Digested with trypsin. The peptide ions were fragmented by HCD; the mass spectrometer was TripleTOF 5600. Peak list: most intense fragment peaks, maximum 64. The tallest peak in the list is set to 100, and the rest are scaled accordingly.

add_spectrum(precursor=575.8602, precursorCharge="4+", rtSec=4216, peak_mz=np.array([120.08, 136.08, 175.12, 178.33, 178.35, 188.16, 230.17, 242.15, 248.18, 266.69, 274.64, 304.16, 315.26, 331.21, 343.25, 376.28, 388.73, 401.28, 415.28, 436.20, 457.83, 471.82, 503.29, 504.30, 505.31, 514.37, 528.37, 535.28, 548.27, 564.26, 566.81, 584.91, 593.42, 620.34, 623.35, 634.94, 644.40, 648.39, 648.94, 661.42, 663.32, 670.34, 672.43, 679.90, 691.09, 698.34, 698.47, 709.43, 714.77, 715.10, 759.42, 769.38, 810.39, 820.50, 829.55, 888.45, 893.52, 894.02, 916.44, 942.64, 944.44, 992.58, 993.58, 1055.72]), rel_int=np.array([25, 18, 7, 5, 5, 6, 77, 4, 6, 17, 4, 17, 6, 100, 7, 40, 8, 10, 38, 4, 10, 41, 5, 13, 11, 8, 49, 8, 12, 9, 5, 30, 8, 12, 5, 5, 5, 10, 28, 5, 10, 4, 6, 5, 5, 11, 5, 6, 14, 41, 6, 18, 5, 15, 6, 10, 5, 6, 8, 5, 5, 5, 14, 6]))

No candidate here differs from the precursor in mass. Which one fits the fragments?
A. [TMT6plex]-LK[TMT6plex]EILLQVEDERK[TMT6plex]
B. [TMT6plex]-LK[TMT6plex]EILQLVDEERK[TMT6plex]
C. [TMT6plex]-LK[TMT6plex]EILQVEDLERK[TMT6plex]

A, sequence [TMT6plex]-LK[TMT6plex]EILLQVEDERK[TMT6plex].

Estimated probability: 0.99
Peak annotations: [(230.17, "whole tag"), (242.15, "int(LQ)"), (266.69, "y2++"), (315.26, "a1+"), (331.21, "y3++"), (343.25, "b1+"), (376.28, "y1+"), (388.73, "y4++"), (415.28, "b3++"), (471.82, "b4++"), (514.37, "y2-H2O+"), (528.37, "b5++"), (566.81, "y7++"), (584.91, "b6++"), (623.35, "y8++"), (644.40, "y3-NH3+"), (648.94, "b7++"), (661.42, "y3+"), (679.90, "y9++"), (698.47, "b8++"), (759.42, "y4-NH3+"), (820.50, "b10++"), (829.55, "b3+"), (942.64, "b4+"), (1055.72, "b5+")]